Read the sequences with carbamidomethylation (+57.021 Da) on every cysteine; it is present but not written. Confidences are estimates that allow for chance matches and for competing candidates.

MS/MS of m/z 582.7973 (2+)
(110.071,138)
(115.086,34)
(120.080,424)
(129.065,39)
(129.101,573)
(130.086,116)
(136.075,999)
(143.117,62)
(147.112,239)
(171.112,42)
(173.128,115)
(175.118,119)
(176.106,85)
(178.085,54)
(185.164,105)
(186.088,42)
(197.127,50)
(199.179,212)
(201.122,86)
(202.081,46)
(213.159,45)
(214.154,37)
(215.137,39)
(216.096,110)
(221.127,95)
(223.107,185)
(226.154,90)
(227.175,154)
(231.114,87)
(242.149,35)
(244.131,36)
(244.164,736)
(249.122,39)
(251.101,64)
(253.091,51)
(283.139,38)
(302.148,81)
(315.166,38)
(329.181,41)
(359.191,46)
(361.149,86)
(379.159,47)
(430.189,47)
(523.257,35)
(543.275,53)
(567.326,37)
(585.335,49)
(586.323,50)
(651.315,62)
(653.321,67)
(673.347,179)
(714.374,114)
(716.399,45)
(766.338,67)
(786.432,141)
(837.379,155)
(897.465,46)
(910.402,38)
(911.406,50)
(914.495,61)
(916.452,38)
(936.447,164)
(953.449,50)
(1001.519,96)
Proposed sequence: YSQLSNLDPK (secure)
Mods: none
Matched intensity: 58%
Backbone bonds with an ion: 7 of 9
Measured neutral mass: 1163.580 Da
Order taken from the database: S5-L7
Ion assignments: 129.10 (y1-H2O), 130.09 (y1-NH3), 136.08 (immonium Y), 147.11 (y1), 173.13 (int. LS-CO), 201.12 (int. LS), 202.08 (int. SN), 214.15 (int. QL-CO), 216.10 (int. SQ), 223.11 (a2), 226.15 (y2-H2O), 242.15 (int. QL), 244.16 (y2), 251.10 (b2), 315.17 (int. LSN), 329.18 (int. SQL), 359.19 (y3), 361.15 (b3-H2O), 379.16 (b3), 430.19 (int. SNLD), 673.35 (y6), 786.43 (y7), 897.47 (y8-NH3), 914.50 (y8), 1001.52 (y9)

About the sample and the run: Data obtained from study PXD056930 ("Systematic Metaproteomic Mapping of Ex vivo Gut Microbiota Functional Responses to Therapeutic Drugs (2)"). Experimental condition: organism: human gut metagenome; material: feces (ex vivo cultured gut microbiota). Enzymatic digestion was performed using trypsin. Precursors were fragmented using HCD; instrument: Orbitrap Exploris 480.